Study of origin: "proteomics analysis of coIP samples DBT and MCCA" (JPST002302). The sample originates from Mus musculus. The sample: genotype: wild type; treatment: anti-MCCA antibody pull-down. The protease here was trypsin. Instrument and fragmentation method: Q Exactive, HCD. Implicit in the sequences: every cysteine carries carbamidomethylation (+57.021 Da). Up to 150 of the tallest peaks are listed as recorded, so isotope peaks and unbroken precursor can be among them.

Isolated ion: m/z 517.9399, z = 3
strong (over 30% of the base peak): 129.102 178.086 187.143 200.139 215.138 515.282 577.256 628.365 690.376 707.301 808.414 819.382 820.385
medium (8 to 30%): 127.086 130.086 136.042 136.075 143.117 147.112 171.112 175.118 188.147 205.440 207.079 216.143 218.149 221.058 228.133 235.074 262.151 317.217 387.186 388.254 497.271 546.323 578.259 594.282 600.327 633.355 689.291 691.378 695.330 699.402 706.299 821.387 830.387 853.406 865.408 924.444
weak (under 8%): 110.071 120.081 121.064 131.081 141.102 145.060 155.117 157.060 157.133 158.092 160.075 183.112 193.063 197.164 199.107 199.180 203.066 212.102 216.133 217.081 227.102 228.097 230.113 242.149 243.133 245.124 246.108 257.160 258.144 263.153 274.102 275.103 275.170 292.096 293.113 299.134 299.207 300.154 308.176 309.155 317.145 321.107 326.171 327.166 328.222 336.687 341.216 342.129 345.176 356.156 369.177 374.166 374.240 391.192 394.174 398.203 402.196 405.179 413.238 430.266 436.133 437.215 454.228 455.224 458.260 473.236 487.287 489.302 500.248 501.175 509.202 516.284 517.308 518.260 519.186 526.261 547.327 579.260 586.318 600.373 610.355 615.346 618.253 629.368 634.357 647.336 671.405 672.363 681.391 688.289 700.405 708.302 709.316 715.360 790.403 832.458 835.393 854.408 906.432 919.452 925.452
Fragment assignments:
  147.112 y1+ +K
  218.149 y2+ +A
  317.217 y3+ +V
  388.254 y4+ +A
  489.302 y5+ +T
  546.323 y6+ +G
  633.355 y7+ +S
  690.376 y8+ +G
  853.406 y9+ +M[+31.9898]
  924.444 y10+ +A
  216.133 b2+ +KS
  345.176 b3+ +E
  458.260 b4+ +I
  515.282 b5+ +G
  258.144 b5++
  628.365 b6+ +I
  699.402 b7+ +A
  919.452 b9+ +M[+31.9898]G
  129.102 y1-H2O+
  130.086 y1-NH3+
  200.139 y2-H2O+
  299.207 y3-H2O+
  615.346 y7-H2O+
  308.176 y7-H2O++
  672.363 y8-H2O+
  336.687 y8-H2O++
  835.393 y9-H2O+
  906.432 y10-H2O+
  199.107 b2-NH3+
  327.166 b3-H2O+
  497.271 b5-H2O+
  610.355 b6-H2O+
  681.391 b7-H2O+
  430.266 a4+
  487.287 a5+
  600.373 a6+
  671.405 a7+
  212.102 internal GTA-H2O
  228.097 internal SGT-H2O
  230.113 internal GTA
  242.149 internal GIA
  246.108 internal SGT
  292.096 internal AM[+31.9898]G
  300.154 internal EIG
  317.145 internal SGTA
  387.186 internal SEIG
  405.179 internal GIAM[+31.9898]
  413.238 internal EIGI
  516.284 b5+ iso1
  547.327 y6+ iso1
  629.368 b6+ iso1
  634.357 y7+ iso1
  691.378 y8+ iso1
  700.405 b7+ iso1
  854.408 y9+ iso1
  925.452 y10+ iso1
Sequences that fit:
- KSEIGIAM[+31.9898]GSGTAVAK (prob. 90%)
Modified residues: dioxidation on M8; Precursor error: +0.3 ppm; Backbone bonds with an ion: 14 of 15; Precursor neutral mass: 1550.798 Da